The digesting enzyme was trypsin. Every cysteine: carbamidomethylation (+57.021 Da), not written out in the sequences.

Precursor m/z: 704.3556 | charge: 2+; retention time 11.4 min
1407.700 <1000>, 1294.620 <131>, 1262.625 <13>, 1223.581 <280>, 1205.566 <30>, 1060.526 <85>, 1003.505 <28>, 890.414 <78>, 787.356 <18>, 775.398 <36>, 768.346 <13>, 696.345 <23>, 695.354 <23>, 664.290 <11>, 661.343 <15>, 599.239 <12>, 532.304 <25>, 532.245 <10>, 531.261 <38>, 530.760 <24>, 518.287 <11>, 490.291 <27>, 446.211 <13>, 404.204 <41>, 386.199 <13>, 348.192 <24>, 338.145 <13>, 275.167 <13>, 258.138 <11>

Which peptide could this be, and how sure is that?
#1 LAYGLDNEKEQK (secure)

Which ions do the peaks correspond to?
y2 at 275.167; b3 at 348.192; y3-18 at 386.199; y3 at 404.204; b5 at 518.287; y9^2 at 530.760; y4 at 532.304; y5 at 661.343; prec-18^2 at 695.354; y6 at 775.398; y7 at 890.414; y8 at 1003.505; y9 at 1060.526; y10-18 at 1205.566; y10 at 1223.581; y11 at 1294.620; prec at 1407.700

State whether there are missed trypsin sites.
Yes; the enzyme missed 1, after K9.

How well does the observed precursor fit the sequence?
The theoretical m/z is 704.3594, which gives an error of -5.3 ppm.

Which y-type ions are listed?
y2, y3, y4, y5, y6, y7, y8, y9, y10 and y11.

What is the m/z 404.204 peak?
The peak at m/z 404.204 is y3: the last 3 residues (EQK), charge 1+.